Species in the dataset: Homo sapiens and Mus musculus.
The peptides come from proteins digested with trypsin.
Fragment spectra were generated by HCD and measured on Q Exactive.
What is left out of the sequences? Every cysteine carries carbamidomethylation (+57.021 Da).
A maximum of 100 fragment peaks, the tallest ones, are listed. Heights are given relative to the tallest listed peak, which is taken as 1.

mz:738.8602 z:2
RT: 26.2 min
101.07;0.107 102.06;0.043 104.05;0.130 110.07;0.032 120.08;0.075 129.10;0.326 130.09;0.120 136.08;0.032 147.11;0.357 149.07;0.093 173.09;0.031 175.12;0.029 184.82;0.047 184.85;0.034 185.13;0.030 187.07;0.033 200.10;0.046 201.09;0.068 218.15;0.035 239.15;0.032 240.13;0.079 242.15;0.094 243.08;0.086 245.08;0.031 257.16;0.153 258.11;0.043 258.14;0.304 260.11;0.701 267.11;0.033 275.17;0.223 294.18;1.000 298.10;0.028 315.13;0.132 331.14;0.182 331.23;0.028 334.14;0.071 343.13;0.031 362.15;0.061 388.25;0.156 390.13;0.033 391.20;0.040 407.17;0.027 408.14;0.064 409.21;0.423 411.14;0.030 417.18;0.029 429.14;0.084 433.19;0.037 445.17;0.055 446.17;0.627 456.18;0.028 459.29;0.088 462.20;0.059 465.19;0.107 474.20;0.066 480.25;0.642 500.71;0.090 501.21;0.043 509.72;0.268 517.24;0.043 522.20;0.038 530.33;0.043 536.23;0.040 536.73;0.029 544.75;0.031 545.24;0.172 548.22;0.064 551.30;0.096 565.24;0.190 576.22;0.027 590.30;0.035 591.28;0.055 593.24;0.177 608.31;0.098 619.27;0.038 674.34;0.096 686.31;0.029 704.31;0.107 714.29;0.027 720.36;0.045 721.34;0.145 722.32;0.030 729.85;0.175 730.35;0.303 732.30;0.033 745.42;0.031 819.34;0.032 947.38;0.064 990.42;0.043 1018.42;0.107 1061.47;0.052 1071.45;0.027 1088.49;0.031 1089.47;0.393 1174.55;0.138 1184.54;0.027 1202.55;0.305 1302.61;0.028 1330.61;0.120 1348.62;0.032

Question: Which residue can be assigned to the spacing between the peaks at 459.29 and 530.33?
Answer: Gap: 71.04 | Match: alanine (A) | Residue mass: 71.04

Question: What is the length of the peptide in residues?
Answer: 13 residues long.

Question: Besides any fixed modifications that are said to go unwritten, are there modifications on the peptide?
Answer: Negative.

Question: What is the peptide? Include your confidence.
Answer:
* EMDREASQAALQK	high, 99%

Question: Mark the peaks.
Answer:
101.07	immonium Q
102.06	a1
104.05	immonium M
129.10	y1-H2O
130.09	y1-NH3
147.11	y1
243.08	b2-H2O
257.16	y2-H2O
258.14	y2-NH3
275.17	y2
388.25	y3
459.29	y4
465.19	b8-H2O^2
474.20	b8^2
500.71	b9-H2O^2
501.21	b9-NH3^2
509.72	b9^2
530.33	y5
536.23	b10-H2O^2
536.73	b10-NH3^2
545.24	b10^2
551.30	y10^2
674.34	y12^2
704.31	a6
714.29	b6-H2O
729.85	parent-H2O^2
730.35	parent-NH3^2
732.30	b6
745.42	y7
947.38	b8
990.42	a9
1018.42	b9
1061.47	a10
1071.45	b10-H2O
1089.47	b10
1174.55	a11
1184.54	b11-H2O
1202.55	b11
1302.61	a12
1330.61	b12